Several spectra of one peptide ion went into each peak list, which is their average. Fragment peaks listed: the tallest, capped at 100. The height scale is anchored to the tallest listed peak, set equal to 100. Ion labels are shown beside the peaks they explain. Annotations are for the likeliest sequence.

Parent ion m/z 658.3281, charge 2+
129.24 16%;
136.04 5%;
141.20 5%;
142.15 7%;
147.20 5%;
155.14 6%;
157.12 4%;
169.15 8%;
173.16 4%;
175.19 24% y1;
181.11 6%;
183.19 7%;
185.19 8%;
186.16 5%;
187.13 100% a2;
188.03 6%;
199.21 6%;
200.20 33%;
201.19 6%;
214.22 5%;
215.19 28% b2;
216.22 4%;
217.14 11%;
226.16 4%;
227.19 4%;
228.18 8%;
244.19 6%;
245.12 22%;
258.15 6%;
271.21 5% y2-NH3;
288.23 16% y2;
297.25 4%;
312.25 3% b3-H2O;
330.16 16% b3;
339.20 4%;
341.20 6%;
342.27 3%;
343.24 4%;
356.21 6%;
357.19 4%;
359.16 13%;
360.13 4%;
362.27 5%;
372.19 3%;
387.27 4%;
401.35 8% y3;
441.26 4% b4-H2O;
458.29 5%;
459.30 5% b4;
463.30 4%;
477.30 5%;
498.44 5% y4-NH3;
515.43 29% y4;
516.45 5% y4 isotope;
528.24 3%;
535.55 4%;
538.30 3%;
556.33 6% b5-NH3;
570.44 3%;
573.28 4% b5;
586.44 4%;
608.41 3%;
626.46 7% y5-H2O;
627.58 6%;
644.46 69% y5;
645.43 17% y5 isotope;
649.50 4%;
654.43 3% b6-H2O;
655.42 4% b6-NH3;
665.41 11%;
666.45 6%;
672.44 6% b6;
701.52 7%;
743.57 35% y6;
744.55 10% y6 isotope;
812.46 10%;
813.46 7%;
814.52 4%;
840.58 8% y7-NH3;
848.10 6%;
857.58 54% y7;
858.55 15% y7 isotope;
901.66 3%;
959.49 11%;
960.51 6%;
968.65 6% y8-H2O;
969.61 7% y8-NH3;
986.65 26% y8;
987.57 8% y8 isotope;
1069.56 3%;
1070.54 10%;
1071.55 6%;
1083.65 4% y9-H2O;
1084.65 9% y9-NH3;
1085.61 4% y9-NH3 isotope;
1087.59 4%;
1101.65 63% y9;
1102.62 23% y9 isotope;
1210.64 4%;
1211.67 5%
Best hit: DVDENVENILR (99%)
Calculated mass: 1314.6416 Da | Share of listed intensity explained: 60% | Bonds covered: 9 of 10

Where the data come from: Organism(s): Zea mays. The fragments were produced by HCD. Fragment m/z values are accurate only to about 0.5.